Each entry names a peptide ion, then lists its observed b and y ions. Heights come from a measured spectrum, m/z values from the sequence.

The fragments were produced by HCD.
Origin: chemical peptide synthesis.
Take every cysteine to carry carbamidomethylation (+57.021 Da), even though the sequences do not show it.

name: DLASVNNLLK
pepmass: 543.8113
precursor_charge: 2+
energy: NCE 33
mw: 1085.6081
mz: [147.113, 229.118, 260.197, 300.155, 350.721, 373.281, 387.187, 394.237, 487.324, 601.367, 700.435, 787.467, 858.504]
RelativeIntensity: [13, 82, 9, 14, 1, 6, 3, 1, 9, 29, 24, 68, 100]
ann: ["y1+", "b2+", "y2+", "b3+", "y6++", "y3+", "b4+", "y7++", "y4+", "y5+", "y6+", "y7+", "y8+"]

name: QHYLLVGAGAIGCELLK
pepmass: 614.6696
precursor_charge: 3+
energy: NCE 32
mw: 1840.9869
mz: [147.113, 187.144, 260.197, 266.125, 373.281, 377.716, 406.227, 416.733, 429.188, 441.745, 470.256, 502.324, 542.272, 590.827, 594.326, 655.356, 662.354, 719.376, 754.425, 791.906, 811.446, 832.460, 848.448, 882.483, 903.497, 939.505, 960.518, 1010.542, 1031.555, 1088.577, 1123.626, 1187.645]
RelativeIntensity: [27, 6, 12, 10, 11, 1, 3, 2, 11, 12, 9, 2, 13, 1, 1, 24, 9, 100, 15, 3, 14, 30, 1, 4, 3, 13, 10, 21, 1, 5, 1, 1]
ann: ["y1+", "y3++", "y2+", "b2+", "y3+", "b6++", "b7++", "y7++", "b3+", "b8++", "b9++", "y4+", "b4+", "b12++", "y12++", "b5+", "y5+", "y6+", "b6+", "b15++", "b7+", "y7+", "b16++", "b8+", "y8+", "b9+", "y9+", "b10+", "y10+", "y11+", "b11+", "y12+"]

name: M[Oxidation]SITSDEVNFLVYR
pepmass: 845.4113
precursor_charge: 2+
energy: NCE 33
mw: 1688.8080
mz: [175.119, 235.075, 338.182, 348.159, 437.251, 449.206, 811.446, 910.515, 1039.557, 1154.584, 1241.616, 1342.664, 1455.748]
RelativeIntensity: [100, 22, 13, 18, 9, 5, 11, 10, 19, 13, 28, 48, 7]
ann: ["y1+", "b2+", "y2+", "b3+", "y3+", "b4+", "y6+", "y7+", "y8+", "y9+", "y10+", "y11+", "y12+"]

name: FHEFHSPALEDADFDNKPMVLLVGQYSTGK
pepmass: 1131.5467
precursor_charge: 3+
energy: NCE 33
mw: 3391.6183
mz: [147.113, 204.134, 285.135, 305.182, 392.214, 414.177, 555.277, 561.246, 698.305, 740.357, 785.337, 839.426, 952.510, 953.426, 1065.594, 1392.755, 1496.644]
RelativeIntensity: [19, 24, 77, 30, 30, 100, 16, 18, 34, 56, 35, 22, 30, 18, 35, 79, 18]
ann: ["y1+", "y2+", "b2+", "y3+", "y4+", "b3+", "y5+", "b4+", "b5+", "y7+", "b6+", "y8+", "y9+", "b8+", "y10+", "y13+", "b13+"]

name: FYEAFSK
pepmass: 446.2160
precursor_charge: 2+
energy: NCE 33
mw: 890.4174
mz: [147.113, 234.145, 311.139, 381.213, 440.182, 452.250, 511.219, 581.293, 744.356]
RelativeIntensity: [27, 100, 12, 55, 2, 57, 3, 85, 56]
ann: ["y1+", "y2+", "b2+", "y3+", "b3+", "y4+", "b4+", "y5+", "y6+"]

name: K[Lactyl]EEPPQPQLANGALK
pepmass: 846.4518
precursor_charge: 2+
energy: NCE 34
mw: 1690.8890
mz: [147.113, 260.197, 330.166, 331.234, 388.255, 456.269, 459.209, 502.298, 556.261, 568.825, 573.336, 617.351, 686.420, 781.373, 814.478, 911.531, 1039.589, 1136.642, 1233.695, 1362.738]
RelativeIntensity: [14, 9, 45, 3, 5, 3, 49, 11, 2, 5, 16, 93, 9, 9, 2, 100, 4, 31, 72, 6]
ann: ["y1+", "y2+", "b2+", "y3+", "y4+", "y9++", "b3+", "y5+", "b4+", "y11++", "y6+", "y12++", "y7+", "b6+", "y8+", "y9+", "y10+", "y11+", "y12+", "y13+"]

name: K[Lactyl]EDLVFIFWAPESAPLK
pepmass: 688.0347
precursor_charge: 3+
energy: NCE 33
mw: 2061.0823
mz: [147.113, 260.197, 330.166, 357.250, 371.211, 406.729, 428.287, 445.193, 515.319, 558.277, 644.361, 657.345, 741.414, 804.414, 812.451, 917.498, 998.531, 1064.566, 1145.599]
RelativeIntensity: [13, 3, 8, 53, 28, 3, 10, 12, 18, 13, 10, 15, 100, 28, 42, 14, 27, 5, 8]
ann: ["y1+", "y2+", "b2+", "y3+", "y7++", "y8++", "y4+", "b3+", "y5+", "b4+", "y6+", "b5+", "y7+", "b6+", "y8+", "b7+", "y9+", "b8+", "y10+"]

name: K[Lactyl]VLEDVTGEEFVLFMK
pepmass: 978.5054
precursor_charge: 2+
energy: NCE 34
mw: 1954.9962
mz: [147.113, 278.153, 300.192, 413.276, 425.222, 538.306, 637.374, 657.345, 784.443, 913.485, 1043.526, 1099.549, 1200.597, 1299.665, 1414.692, 1543.735, 1656.819]
RelativeIntensity: [32, 30, 100, 41, 35, 39, 18, 16, 13, 18, 9, 17, 40, 19, 20, 11, 23]
ann: ["y1+", "y2+", "b2+", "b3+", "y3+", "y4+", "y5+", "b5+", "y6+", "y7+", "b9+", "y9+", "y10+", "y11+", "y12+", "y13+", "y14+"]

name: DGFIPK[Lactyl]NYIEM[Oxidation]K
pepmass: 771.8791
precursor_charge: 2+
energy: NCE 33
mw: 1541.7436
mz: [147.113, 173.056, 294.148, 320.124, 423.191, 433.208, 536.275, 555.779, 612.321, 699.338, 813.381, 1110.550, 1223.634]
RelativeIntensity: [9, 7, 13, 100, 7, 3, 8, 46, 4, 6, 15, 87, 5]
ann: ["y1+", "b2+", "y2+", "b3+", "y3+", "b4+", "y4+", "y8++", "y9++", "y5+", "y6+", "y8+", "y9+"]

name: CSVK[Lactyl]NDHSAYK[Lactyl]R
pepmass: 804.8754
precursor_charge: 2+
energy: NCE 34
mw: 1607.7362
mz: [175.119, 375.235, 538.298, 609.336, 631.810, 681.344, 696.367, 724.860, 833.426, 948.453, 1062.496, 1262.612, 1361.681, 1448.713]
RelativeIntensity: [86, 18, 35, 25, 54, 29, 70, 14, 97, 38, 100, 62, 15, 15]
ann: ["y1+", "y2+", "y3+", "y4+", "y9++", "y10++", "y5+", "y11++", "y6+", "y7+", "y8+", "y9+", "y10+", "y11+"]

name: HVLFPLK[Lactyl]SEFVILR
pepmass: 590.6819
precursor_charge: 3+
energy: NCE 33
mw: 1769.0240
mz: [175.119, 237.135, 249.147, 288.203, 297.674, 324.216, 350.219, 401.287, 454.274, 497.287, 497.790, 500.355, 532.311, 594.340, 637.379, 647.424, 707.424, 776.466, 863.499, 907.540, 994.572, 1063.615, 1123.615, 1176.699, 1270.683, 1273.751]
RelativeIntensity: [18, 24, 1, 8, 4, 1, 20, 19, 2, 83, 1, 23, 2, 5, 1, 49, 25, 26, 100, 4, 1, 30, 4, 2, 2, 1]
ann: ["y1+", "b2+", "b4++", "y2+", "b5++", "y5++", "b3+", "y3+", "b7++", "b4+", "b8++", "y4+", "y8++", "b5+", "y10++", "y5+", "b6+", "y6+", "y7+", "b7+", "b8+", "y8+", "b9+", "y9+", "b10+", "y10+"]

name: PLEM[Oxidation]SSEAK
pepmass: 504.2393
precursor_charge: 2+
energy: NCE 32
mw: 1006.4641
mz: [147.113, 211.144, 218.150, 340.187, 347.193, 399.171, 434.225, 455.713, 487.222, 521.257, 574.254, 661.286, 668.292, 790.329, 797.335, 861.366, 910.419]
RelativeIntensity: [48, 84, 83, 25, 4, 1, 6, 11, 13, 29, 11, 2, 27, 13, 100, 6, 60]
ann: ["y1+", "b2+", "y2+", "b3+", "y3+", "y7++", "y4+", "y8++", "b4+", "y5+", "b5+", "b6+", "y6+", "b7+", "y7+", "b8+", "y8+"]

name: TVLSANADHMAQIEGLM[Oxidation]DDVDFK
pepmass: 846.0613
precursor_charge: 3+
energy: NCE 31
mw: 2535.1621
mz: [147.113, 201.123, 205.108, 294.181, 312.155, 314.207, 401.239, 409.208, 443.187, 472.277, 508.277, 620.293, 623.304, 649.303, 676.835, 713.332, 738.330, 741.356, 748.851, 882.900, 885.366, 957.440, 975.932, 998.450, 1032.954, 1040.483, 1055.471, 1064.488, 1068.472, 1111.520, 1111.988, 1168.530, 1184.514, 1218.064, 1239.579, 1297.598, 1352.663, 1425.657, 1481.705, 1496.694, 1538.727, 1627.734, 1764.793, 1879.820]
RelativeIntensity: [18, 100, 1, 35, 3, 10, 10, 12, 5, 1, 7, 4, 12, 3, 2, 2, 16, 1, 2, 5, 8, 1, 1, 9, 1, 9, 22, 1, 8, 6, 13, 19, 13, 1, 5, 6, 1, 1, 1, 5, 1, 4, 2, 1]
ann: ["y1+", "b2+", "y3++", "y2+", "y5++", "b3+", "b4+", "y3+", "y7++", "b5+", "y4+", "b12++", "y5+", "y11++", "b13++", "y12++", "y6+", "b14++", "y13++", "y15++", "y7+", "b18++", "y17++", "y8+", "y18++", "b10+", "y9+", "b20++", "y19++", "b11+", "y20++", "y21++", "y10+", "y22++", "b12+", "y11+", "b13+", "y12+", "b14+", "y13+", "b15+", "y14+", "y15+", "y16+"]

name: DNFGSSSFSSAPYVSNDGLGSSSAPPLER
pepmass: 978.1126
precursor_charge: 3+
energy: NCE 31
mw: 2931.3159
mz: [175.119, 230.077, 257.653, 304.162, 306.179, 377.146, 385.214, 417.246, 434.167, 514.298, 521.199, 608.231, 611.351, 643.323, 682.388, 695.263, 743.860, 769.420, 793.394, 842.332, 856.452, 923.453, 929.364, 958.971, 1000.506, 1002.487, 1016.396, 1087.433, 1113.590, 1170.611, 1206.569, 1285.638, 1347.549, 1399.681, 1446.617, 1486.713]
RelativeIntensity: [17, 16, 3, 18, 11, 4, 1, 3, 2, 13, 4, 2, 100, 1, 17, 1, 1, 23, 3, 1, 20, 3, 4, 2, 34, 1, 1, 5, 4, 9, 3, 2, 1, 4, 2, 5]
ann: ["y1+", "b2+", "y4++", "y2+", "y5++", "b3+", "y7++", "y3+", "b4+", "y4+", "b5+", "b6+", "y5+", "y13++", "y6+", "b7+", "y15++", "y7+", "y16++", "b8+", "y8+", "y18++", "b9+", "y19++", "y10+", "y20++", "b10+", "b11+", "y11+", "y12+", "y24++", "y13+", "b13+", "y14+", "b14+", "y15+"]